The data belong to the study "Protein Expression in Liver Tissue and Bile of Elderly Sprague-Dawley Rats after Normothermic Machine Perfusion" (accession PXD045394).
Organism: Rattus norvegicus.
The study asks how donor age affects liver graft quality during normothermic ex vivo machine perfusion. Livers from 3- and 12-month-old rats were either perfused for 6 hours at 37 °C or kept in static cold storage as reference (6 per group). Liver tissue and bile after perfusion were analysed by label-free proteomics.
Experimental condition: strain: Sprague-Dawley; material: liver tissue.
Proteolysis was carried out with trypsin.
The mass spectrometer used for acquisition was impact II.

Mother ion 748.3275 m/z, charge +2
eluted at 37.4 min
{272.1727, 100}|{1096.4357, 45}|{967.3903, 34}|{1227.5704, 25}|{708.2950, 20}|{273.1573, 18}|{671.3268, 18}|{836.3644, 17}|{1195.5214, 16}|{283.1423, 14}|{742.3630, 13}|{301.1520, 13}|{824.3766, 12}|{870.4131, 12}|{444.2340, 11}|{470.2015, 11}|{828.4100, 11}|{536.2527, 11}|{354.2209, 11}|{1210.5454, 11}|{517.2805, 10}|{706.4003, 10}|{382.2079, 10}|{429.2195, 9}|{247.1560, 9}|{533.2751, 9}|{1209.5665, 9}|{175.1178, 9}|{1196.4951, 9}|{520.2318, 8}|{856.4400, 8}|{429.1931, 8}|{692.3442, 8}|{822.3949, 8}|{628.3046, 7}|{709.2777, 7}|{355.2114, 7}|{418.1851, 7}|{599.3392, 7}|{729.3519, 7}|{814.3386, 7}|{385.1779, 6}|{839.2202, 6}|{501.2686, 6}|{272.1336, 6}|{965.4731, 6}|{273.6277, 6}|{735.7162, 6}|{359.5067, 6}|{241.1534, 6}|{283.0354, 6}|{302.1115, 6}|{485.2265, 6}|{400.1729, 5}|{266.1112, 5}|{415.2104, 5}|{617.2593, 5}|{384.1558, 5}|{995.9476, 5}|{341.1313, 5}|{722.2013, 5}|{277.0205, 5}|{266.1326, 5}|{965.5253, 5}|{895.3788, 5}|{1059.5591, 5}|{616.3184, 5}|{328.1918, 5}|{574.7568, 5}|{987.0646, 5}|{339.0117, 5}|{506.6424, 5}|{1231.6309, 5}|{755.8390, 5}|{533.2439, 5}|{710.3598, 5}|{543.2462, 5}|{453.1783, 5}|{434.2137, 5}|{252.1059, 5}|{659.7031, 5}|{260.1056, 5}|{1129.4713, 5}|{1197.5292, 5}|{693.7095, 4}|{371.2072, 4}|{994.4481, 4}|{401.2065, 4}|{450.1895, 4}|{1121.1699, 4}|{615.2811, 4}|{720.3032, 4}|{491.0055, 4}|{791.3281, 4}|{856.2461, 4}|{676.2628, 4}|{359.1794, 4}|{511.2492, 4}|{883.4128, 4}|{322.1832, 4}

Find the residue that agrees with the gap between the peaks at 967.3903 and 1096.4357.
A gap of 129.0454 fits glutamate (E), residue mass 129.0426.

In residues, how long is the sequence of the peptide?
Its length is 14 residues.

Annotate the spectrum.
175.1178: y1; 536.2527: y4; 708.2950: y6; 836.3644: y7; 967.3903: y8; 1096.4357: y9; 1195.5214: y10; 301.1520: b4; 283.1423: b4-H2O; 382.2079: b5-H2O; 511.2492: b6-H2O; 273.1573: a4

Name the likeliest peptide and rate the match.
GGSVVEMQGDEMTR
Confidence: very strong

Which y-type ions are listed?
y1, y4, y6, y7, y8, y9 and y10.

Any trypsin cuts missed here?
It has none.

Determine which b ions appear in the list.
b4.

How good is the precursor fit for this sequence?
Computed m/z 748.3294, giving -2.6 ppm error.